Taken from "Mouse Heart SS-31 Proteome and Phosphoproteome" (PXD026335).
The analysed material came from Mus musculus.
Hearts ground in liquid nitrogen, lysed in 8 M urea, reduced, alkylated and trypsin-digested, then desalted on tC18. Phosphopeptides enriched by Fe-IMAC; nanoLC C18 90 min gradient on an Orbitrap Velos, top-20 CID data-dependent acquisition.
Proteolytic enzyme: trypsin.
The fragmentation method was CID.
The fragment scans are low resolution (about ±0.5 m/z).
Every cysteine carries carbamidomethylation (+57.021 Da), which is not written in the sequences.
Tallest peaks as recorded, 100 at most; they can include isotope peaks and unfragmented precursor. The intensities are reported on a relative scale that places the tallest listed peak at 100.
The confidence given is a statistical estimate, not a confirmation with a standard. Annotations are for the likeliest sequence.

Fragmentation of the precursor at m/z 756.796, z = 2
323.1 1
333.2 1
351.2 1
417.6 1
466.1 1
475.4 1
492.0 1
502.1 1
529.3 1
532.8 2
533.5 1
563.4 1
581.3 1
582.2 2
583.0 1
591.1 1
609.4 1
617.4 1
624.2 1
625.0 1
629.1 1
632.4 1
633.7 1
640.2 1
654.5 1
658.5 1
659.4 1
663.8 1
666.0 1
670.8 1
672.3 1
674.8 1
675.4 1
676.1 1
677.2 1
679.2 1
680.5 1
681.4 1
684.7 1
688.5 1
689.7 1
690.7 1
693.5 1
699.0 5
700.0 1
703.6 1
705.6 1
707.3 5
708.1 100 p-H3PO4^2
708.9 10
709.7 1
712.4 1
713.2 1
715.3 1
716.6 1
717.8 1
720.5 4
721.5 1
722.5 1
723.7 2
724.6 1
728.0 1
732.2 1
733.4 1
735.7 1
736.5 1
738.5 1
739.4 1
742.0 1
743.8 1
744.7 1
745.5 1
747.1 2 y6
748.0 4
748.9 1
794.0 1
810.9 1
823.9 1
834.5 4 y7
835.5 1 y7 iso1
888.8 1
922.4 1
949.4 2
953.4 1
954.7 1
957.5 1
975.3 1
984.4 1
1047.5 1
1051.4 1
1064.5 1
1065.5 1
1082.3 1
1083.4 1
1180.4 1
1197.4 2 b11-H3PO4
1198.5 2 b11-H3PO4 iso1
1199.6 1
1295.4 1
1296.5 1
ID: (-17.03)-QAS(+79.97)VDDSREEDKA - 99%
PTMs: cyclisation to pyroglutamate on the N-terminus and phosphorylation on S3
Theoretical neutral mass: 1511.5777 Da
Matched intensity: 56%
Cleavages seen: 2 of 12
Protein match: Protein phosphatase Slingshot homolog 3 (Ssh3, Q8K330)
Residues whose order the peaks leave open: Q1-D6, R8-A13